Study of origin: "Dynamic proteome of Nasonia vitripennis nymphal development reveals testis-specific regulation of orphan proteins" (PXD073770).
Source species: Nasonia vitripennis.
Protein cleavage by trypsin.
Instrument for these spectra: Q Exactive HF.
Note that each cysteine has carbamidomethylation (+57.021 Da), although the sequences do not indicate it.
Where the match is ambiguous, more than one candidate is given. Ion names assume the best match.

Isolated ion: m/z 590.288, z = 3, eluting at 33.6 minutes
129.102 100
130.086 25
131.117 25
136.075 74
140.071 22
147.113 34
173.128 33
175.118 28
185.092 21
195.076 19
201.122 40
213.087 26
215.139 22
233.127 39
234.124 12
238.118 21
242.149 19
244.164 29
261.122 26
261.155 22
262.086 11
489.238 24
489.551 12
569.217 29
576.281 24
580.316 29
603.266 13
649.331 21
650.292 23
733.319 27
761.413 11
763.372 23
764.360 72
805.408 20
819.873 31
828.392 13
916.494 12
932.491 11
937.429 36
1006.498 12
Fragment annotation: 136.075 Imm-Y, 175.118 y1, 242.149 b2, 649.331 y10^2, 650.292 y5, 763.372 b6, 764.360 y12^2, 819.873 y13-17^2, 828.392 y13^2, 1006.498 b8
First choice: LQDDYKDKLCEVSR
Estimated confidence: 99%
Modified residues: only the fixed ones
Formula: C74H121N21O27S
Bond coverage: 7 of 13
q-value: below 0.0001
Residues the ladder does not order: Y5-K6, D7-K8, C10-S13